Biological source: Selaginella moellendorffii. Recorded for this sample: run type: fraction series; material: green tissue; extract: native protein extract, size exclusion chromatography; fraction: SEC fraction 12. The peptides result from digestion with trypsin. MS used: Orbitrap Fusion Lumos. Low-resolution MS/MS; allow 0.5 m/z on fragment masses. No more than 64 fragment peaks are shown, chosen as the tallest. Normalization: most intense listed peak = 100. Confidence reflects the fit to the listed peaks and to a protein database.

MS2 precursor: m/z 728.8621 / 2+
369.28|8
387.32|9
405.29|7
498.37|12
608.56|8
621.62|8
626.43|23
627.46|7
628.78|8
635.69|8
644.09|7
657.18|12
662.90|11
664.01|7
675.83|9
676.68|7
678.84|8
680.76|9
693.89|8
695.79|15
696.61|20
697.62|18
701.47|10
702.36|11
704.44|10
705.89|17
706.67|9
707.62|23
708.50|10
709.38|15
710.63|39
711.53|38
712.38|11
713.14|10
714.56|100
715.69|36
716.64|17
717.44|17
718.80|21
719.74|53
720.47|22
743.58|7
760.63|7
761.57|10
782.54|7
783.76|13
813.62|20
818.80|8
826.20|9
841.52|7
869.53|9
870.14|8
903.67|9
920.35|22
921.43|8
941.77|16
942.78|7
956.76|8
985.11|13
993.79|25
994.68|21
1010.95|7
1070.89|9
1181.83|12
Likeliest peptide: EQEEQVPVIEEK
Probability: 0.99
Alternatives: none
Modifications: none
Calculated mass: 1455.7093 Da
Mass error: +0.2 ppm
Share of listed intensity explained: 33%
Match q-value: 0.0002
Organism: Selaginella moellendorffii
Measured neutral mass: 1455.710 Da
Stretches of unproven order: E1-E3, P7-I9, E10-K12
Annotated peaks:
ion	m/z
b3-H2O	369.28
b3	387.32
y3	405.29
b4-H2O	498.37
b5-H2O	626.43
y6	714.56
y6 iso1	715.69
precursor-H2O++	719.74
b6	743.58
y7	813.62
y8	941.77
y8 iso1	942.78
y9	1070.89
b10 or y10-H2O	1181.83